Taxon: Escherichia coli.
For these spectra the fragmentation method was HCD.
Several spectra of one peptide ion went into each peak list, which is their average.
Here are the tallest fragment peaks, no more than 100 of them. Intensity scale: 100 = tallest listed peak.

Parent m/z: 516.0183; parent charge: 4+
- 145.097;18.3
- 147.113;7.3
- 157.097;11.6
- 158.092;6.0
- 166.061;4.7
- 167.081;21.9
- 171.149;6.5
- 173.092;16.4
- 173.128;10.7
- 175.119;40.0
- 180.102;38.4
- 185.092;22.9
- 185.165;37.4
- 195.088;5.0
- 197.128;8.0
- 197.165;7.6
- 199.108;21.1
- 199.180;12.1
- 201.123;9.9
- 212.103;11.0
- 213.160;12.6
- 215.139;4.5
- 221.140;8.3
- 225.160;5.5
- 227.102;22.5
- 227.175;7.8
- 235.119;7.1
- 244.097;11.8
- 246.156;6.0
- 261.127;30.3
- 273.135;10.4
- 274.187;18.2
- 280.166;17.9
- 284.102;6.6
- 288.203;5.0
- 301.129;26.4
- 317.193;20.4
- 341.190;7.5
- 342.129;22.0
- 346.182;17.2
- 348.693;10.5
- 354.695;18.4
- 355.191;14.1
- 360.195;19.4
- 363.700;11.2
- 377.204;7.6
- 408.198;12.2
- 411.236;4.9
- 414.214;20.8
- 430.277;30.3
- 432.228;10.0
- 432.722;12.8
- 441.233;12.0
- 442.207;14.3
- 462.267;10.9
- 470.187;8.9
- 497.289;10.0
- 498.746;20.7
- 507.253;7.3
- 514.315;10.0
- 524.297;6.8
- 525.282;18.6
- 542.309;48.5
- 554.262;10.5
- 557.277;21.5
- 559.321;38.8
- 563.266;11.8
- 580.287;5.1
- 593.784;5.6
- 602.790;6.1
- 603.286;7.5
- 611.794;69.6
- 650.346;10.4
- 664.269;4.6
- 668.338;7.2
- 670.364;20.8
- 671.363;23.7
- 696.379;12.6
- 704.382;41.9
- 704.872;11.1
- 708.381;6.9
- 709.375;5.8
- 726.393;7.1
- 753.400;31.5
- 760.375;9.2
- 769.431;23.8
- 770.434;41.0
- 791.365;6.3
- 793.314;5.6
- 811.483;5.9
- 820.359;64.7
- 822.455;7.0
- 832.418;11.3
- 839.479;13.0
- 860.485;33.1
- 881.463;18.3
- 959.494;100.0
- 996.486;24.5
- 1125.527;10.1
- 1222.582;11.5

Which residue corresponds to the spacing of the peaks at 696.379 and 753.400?
The observed gap, 57.021, agrees with the residue mass of glycine (G), 57.021.

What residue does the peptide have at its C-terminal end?
Arginine, symbol R.

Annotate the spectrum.
y1: 175.119
y2: 246.156
y3: 317.193
y4: 430.277
y5: 559.321
y5^2: 280.166
y6: 696.379
y6^2: 348.693
y7: 753.400
y7^2: 377.204
y8: 881.463
y8^2: 441.233
y9: 996.486
y9^2: 498.746
y10: 1125.527
y10^2: 563.266
y11: 1222.582
y11^2: 611.794
y11^3: 408.198
y12^2: 668.338
y14^2: 760.375
y14^3: 507.253
b4: 542.309
b6: 726.393
b6^2: 363.700
b7: 839.479
y1-NH3: 158.092
y8-H2O^2: 432.228
y8-NH3^2: 432.722
y10-H2O^2: 554.262
y11-H2O^2: 602.790
y11-NH3^2: 603.286
b2-NH3: 225.160
b4-H2O: 524.297
b4-NH3: 525.282
b6-H2O: 708.381
b6-H2O^2: 354.695
b7-NH3: 822.455
b7-H2O^2: 411.236
a4: 514.315
a7: 811.483
int. PEN[+0.9840]: 342.129
int. LYH: 414.214
int. PEN[+0.9840]Q: 470.187
int. PEN[+0.9840]QGH: 664.269
b6-H2O^2 13C: 355.191
b6-H2O 13C: 709.375

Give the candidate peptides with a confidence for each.
KLYHPSLPEN[+0.9840]QGHEIAAR
Reliability: 0.99

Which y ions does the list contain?
y1, y2, y3, y4, y5, y6, y7, y8, y9, y10, y11, y12 and y14.

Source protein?
Cystathionine gamma-synthase (metB, P00935), residues 274 to 291.

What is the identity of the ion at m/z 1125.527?
The ion observed at m/z 1125.527 is y10. It represents the last 10 residues (ENQGHEIAAR), charge 1+.

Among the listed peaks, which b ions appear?
b4, b6 and b7.